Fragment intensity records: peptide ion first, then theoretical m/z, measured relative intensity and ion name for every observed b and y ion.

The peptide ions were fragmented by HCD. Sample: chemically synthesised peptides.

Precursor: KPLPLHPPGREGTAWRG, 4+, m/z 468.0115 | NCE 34
226.155 1 b2
339.239 3 b3
343.721 3 b6²⁺
362.853 3 y10³⁺
395.204 27 y11³⁺
436.292 1 b4
440.890 13 y12³⁺
489.257 1 y4
495.249 3 y9²⁺
510.936 27 y14³⁺
543.776 47 y10²⁺
548.630 6 y15³⁺
549.376 10 b5
580.981 6 y16³⁺
592.302 100 y11²⁺
660.831 12 y12²⁺
686.435 4 b6
717.373 4 y13²⁺
765.900 33 y14²⁺
822.442 2 y15²⁺

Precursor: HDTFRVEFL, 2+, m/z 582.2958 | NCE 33
132.102 7 y1
253.093 53 b2
279.170 8 y2
329.159 6 b5²⁺
354.141 3 b3
378.693 3 b6²⁺
443.214 26 b7²⁺
516.749 15 b8²⁺
657.310 3 b5
663.382 3 y5
810.451 11 y6
885.421 13 b7
911.499 65 y7
1026.526 100 y8
1032.490 4 b8

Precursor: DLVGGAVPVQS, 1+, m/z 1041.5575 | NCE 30
229.118 11 b2
234.108 40 y2
328.187 7 b3
430.230 100 y4
442.230 4 b5
513.267 50 b6
529.298 13 y5
612.335 11 b7

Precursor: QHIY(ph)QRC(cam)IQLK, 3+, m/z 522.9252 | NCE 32
147.113 58 y1
260.197 26 y2
266.125 6 b2
388.255 6 y3
501.340 5 y4
590.260 36 b8²⁺
594.783 71 y8²⁺
651.325 100 y9²⁺
661.370 6 y5
710.831 13 b10²⁺
719.855 12 y10²⁺
817.471 4 y6

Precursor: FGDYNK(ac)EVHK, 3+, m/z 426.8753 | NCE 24
147.113 9 y1
205.097 6 b2
284.172 9 y2
320.124 5 b3
341.698 4 y5²⁺
383.240 5 y3
384.172 1 b6²⁺
398.719 9 y6²⁺
480.251 24 y7²⁺
512.283 10 y4
537.764 22 y8²⁺
566.275 100 y9²⁺
682.388 10 y5
796.431 11 y6
959.495 3 y7

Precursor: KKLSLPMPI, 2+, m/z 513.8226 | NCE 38
132.102 1 y1
229.155 100 y2
257.197 4 b2
334.229 3 b6²⁺
360.195 1 y3
370.281 3 b3
457.313 2 b4
570.397 10 b5
667.450 2 b6
798.491 11 b7

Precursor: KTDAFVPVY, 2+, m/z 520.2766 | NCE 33
182.081 39 y1
230.150 1 b2
281.150 7 y2
331.679 2 b6²⁺
345.177 3 b3
378.202 21 y3
380.205 3 b7²⁺
416.214 3 b4
477.271 3 y4
563.282 22 b5
662.351 100 b6
759.404 8 b7
858.472 20 b8

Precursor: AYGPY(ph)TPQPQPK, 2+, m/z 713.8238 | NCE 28
147.113 2 y1
235.108 5 b2
244.166 30 y2
292.129 4 b3
469.277 21 y4
568.263 74 y9²⁺
596.774 100 y10²⁺
678.305 7 y11²⁺
694.388 27 y6
733.259 2 b6
795.436 11 y7
958.371 2 b8
1038.466 8 y8
1135.518 10 y9
1183.482 5 b10
1192.540 17 y10

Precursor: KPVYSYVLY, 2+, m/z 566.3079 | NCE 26
182.081 66 y1
295.165 41 y2
325.223 3 b3
369.695 1 b6²⁺
419.229 6 b7²⁺
475.771 3 b8²⁺
488.287 3 b4
575.319 2 b5
738.382 23 b6
837.451 100 b7
950.535 62 b8